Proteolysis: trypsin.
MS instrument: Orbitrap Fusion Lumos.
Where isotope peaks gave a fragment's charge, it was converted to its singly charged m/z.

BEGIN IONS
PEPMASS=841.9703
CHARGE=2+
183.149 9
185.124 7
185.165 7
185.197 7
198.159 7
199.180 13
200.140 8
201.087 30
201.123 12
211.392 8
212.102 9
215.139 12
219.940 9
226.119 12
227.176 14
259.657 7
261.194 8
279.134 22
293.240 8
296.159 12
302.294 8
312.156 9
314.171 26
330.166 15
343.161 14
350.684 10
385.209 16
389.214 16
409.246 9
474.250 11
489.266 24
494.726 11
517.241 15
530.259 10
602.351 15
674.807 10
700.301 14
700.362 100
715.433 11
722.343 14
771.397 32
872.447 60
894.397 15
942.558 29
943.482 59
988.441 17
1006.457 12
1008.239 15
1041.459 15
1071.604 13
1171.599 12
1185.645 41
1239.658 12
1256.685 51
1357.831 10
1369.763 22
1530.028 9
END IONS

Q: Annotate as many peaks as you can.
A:
- 489.266: y4
- 602.351: y5 +L
- 715.433: y6 +I
- 942.558: y8 +LN
- 1071.604: y9 +E
- 1185.645: y10 +N
- 1256.685: y11 +A
- 1369.763: y12 +L
- 201.087: b2 +EA
- 314.171: b3 +I
- 1239.658: y11-NH3
- 296.159: b3-H2O
- 409.246: b4-H2O
- 343.161: int. LDN

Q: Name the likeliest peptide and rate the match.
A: EAILANELNILDNLK - high, 99%

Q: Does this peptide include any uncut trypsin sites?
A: No missed sites.

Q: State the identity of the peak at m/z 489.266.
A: m/z 489.266 is y4: the last 4 residues (DNLK), charge 1+.

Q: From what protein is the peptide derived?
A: Protein transport protein DSL1 (DSL1, P53847), residues 45 to 59.

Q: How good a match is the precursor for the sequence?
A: With a calculated m/z of 841.9698, the error comes to +0.6 ppm.